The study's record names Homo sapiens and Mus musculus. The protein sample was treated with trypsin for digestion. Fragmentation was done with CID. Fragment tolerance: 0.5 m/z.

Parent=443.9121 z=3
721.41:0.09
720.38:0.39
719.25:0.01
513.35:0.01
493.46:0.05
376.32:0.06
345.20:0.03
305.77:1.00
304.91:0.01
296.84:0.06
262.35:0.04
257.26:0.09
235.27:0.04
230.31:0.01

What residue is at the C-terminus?
Lysine, written K.

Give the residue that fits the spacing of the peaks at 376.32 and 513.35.
The peaks are 137.03 apart, matching histidine (H) with residue mass 137.06.

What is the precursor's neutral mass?
1328.714 Da, the result of (m/z minus 1.00728) times 3.

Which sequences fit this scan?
{"(tmt)-DPYDPHK(tmt)": 0.95}

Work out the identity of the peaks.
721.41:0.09 [b4 13C]
720.38:0.39 [b4]
719.25:0.01 [none]
513.35:0.01 [y2]
493.46:0.05 [y6 2+]
376.32:0.06 [y1]
345.20:0.03 [b1]
305.77:1.00 [y3 2+]
304.91:0.01 [none]
296.84:0.06 [none]
262.35:0.04 [none]
257.26:0.09 [y2 2+]
235.27:0.04 [none]
230.31:0.01 [none]